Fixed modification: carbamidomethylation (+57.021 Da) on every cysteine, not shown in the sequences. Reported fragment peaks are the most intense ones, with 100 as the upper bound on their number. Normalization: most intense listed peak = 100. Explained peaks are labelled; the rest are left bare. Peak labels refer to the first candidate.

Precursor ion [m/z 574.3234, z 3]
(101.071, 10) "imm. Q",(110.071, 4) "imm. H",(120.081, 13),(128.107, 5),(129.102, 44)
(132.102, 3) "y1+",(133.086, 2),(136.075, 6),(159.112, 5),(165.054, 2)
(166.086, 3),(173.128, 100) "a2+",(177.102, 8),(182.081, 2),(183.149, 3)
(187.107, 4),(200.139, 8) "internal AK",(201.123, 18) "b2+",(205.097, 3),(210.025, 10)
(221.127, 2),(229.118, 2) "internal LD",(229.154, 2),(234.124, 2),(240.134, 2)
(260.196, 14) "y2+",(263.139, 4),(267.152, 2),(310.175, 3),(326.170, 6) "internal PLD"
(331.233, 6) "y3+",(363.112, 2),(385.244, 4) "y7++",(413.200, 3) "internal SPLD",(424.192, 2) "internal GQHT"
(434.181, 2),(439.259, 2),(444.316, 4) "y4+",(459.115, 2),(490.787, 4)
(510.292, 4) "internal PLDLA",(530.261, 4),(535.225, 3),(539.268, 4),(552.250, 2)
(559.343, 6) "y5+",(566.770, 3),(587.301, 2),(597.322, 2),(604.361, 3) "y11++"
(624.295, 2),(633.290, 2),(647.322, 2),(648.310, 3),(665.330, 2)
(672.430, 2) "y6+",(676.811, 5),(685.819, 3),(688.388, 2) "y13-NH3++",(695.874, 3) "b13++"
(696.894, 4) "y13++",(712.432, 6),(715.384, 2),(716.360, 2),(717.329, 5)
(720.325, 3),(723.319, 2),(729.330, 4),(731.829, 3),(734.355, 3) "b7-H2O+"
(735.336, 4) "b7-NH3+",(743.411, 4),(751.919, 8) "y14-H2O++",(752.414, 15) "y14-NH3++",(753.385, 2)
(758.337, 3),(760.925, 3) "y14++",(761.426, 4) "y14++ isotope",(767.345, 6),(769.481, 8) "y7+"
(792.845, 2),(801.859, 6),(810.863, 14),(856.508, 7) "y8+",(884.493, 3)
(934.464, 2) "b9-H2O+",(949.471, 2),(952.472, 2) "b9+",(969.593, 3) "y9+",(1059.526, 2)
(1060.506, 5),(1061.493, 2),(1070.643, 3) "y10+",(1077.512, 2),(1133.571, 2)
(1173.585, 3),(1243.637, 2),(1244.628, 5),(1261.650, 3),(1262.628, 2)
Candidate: SIQGQHTISPLDLAKL (prob. 0.99)
Modifications: none | Molecular formula: C76H129N21O24 | Monoisotopic mass: 1719.9519 Da | Intensity explained: 49% | Source protein: Poly(rC)-binding protein 1 (PCBP1, Q15365) | Residues: 223-238 | Species: Homo sapiens | Measured neutral mass: 1719.948 Da | Order not shown by the fragments: S1-I2, G4-Q5

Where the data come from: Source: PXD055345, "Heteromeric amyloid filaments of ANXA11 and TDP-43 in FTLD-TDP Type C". The biological material was derived from Homo sapiens. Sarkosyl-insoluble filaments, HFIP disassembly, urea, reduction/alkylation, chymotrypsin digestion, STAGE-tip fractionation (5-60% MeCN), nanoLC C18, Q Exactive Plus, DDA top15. Sample conditions: material: prefrontal cortex, sarkosyl-insoluble filament extract; clinical group: FTLD-TDP type C; extract: sarkosyl-insoluble, chymotrypsin digest; fraction: 1. Proteolysis was carried out with chymotrypsin. Spectra from Q Exactive Plus, fragmentation method HCD.